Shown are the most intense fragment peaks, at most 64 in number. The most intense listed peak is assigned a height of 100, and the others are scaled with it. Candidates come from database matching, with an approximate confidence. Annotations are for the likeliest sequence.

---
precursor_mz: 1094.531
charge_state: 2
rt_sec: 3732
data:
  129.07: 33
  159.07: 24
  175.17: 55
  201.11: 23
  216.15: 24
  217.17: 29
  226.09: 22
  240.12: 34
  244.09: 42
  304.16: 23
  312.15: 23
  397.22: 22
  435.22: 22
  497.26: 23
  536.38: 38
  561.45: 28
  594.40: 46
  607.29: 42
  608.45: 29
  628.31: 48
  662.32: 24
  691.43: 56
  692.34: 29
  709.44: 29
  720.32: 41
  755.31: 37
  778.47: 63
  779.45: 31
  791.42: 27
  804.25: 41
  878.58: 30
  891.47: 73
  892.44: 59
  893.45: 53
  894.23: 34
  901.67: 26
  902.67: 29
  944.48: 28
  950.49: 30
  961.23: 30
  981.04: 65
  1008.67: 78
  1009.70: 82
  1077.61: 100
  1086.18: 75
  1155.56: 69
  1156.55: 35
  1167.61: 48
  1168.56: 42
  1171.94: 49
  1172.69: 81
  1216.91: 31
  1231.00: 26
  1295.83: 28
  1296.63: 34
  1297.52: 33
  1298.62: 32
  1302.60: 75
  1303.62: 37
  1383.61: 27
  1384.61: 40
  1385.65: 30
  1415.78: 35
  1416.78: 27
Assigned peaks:
- 244.09: y2 +PK
- 497.26: y4 +PR
- 594.40: y5 +P
- 691.43: y6 +P
- 778.47: y7 +S
- 1008.67: y9 +DD
- 1155.56: y10 +F
- 1302.60: y11 +F
- 1415.78: y12 +L
- 901.67: y16^2+
- 1009.70: y18^2+ +SE
- 129.07: y1-H2O
- 226.09: y2-H2O
- 240.12: b3-H2O
- 755.31: b8-H2O
- 692.34: y6 M+1
- 779.45: y7 M+1
- 1156.55: y10 M+1
- 1303.62: y11 M+1
- 1416.78: y12 M+1
Potential peptides:
1) GISEGDDVLFFDDSPPPRPK (99%)
Mods: none | Calculated monoisotopic mass: 2187.0484 Da | Explained intensity: 34% | Backbone bonds with an ion: 11 of 19 | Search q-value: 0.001 | Organism: Mus musculus | Measured neutral mass: 2187.047 Da | Order taken from the database: G1-I2, S3-E4, G5-V8, P17-R18, P19-K20

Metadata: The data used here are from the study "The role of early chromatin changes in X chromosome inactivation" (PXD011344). Sampled organism(s): Mus musculus. The sample: strain: TX1072 female embryonic stem cell line or derived clone; material: embryonic stem cell nuclear extract; extract: anti-FLAG immunoprecipitation, on-bead digest. Cleaved with trypsin. Instrument: Orbitrap Fusion, HCD. Fragment masses are of low resolution, good to about 0.5 m/z.